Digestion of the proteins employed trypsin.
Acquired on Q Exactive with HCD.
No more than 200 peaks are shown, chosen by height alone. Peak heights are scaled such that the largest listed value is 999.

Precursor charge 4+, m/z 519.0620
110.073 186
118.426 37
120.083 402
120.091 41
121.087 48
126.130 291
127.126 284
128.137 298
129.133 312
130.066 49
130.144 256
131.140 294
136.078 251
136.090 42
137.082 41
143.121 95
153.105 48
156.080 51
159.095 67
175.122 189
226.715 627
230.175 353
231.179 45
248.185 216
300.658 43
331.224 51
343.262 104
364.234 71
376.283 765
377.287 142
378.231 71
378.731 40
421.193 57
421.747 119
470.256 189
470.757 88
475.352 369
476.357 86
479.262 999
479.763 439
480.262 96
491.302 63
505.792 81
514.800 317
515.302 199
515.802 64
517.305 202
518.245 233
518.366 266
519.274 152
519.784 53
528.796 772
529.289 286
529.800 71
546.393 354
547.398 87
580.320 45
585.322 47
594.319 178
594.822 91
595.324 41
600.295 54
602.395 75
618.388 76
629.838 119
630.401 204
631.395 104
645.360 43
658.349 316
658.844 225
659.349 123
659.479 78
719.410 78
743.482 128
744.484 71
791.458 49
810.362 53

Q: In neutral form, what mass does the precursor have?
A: From (m/z − 1.00728) × 4 we get 2072.219 Da.

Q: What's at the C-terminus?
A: Lysine, symbol K.

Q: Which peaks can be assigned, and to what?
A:
y1	376.283
y2	475.352
y3	546.393
y4	659.479
b4	618.388
b5++	378.231
b6++	421.747
b7++	479.262
b8++	528.796
b9++	594.319
b10++	629.838
b11++	658.349
b7-H2O++	470.256
prec-NH3++++	514.800
imm H	110.073
imm F	120.083
intact tag	230.175
reporter	126.130
reporter	127.126
reporter	128.137
reporter	129.133
reporter	130.144
reporter	131.140
imm F 13C	121.087
intact tag 13C	231.179
y1 13C	377.287
b5++ 13C	378.731
b7-H2O++ 13C	470.757
y2 13C	476.357
b7++ 13C	479.763
b7++ 13C2	480.262
b8++ 13C	529.289
y3 13C	547.398
b9++ 13C	594.822
b9++ 13C2	595.324
b11++ 13C	658.844
b11++ 13C2	659.349

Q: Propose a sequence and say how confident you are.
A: (tmt)-FIAGHSDVMAGVLAVK(tmt)
Posterior probability: 99%
Lower-ranked matches: -

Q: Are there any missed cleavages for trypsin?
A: The peptide contains none.

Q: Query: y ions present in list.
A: y1, y2, y3 and y4.

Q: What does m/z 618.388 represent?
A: m/z: 618.388 | Ion: b4 | Description: the first 4 residues (FIAG), charge 1+